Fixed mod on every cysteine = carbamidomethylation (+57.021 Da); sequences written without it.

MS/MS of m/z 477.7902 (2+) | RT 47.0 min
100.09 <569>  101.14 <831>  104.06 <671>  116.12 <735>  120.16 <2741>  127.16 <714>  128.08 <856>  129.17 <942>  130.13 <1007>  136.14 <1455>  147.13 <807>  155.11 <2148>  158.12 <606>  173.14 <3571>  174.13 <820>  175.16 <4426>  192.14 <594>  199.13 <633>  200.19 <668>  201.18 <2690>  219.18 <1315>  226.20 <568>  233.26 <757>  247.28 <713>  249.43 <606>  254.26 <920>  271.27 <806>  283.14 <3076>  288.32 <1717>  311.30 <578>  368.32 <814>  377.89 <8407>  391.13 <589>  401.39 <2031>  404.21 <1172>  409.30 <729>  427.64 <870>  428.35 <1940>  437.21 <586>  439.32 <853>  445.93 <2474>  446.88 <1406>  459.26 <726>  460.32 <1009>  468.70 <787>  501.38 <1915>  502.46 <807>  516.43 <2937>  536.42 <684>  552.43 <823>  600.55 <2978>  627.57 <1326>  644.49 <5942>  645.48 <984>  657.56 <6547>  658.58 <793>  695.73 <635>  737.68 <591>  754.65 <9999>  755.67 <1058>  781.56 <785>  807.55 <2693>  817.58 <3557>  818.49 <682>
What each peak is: 158.12 [y1-NH3], 173.14 [a2], 175.16 [y1], 201.18 [b2], 271.27 [y2-NH3], 288.32 [y2], 377.89 [y7++], 428.35 [y8++], 501.38 [y4], 502.46 [y4 M+1], 600.55 [y5], 657.56 [y6], 658.58 [y6 M+1], 737.68 [y7-NH3], 754.65 [y7], 755.67 [y7 M+1]
Leading candidate: VTPGVNVLR
Match confidence: almost certain, 99%
Modified residues: none
Molecular formula: C42H75N13O12
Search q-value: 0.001
Order not fixed by the main ion series: N6-V7

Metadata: This sample is of Deinococcus radiodurans R1 = ATCC 13939 = DSM 20539 origin. The sample: strain: R1 (ATCC 13939); material: whole-cell lysate; genotype: wild type; treatment: 8-oxoG-modified RNA bait; medium: TGY; time: harvested at OD600 0.8; extract: RNA affinity pull-down eluate. Proteins were cut into peptides with trypsin. Fragmentation technique: HCD. MS2 resolution: low (0.5 m/z tolerance).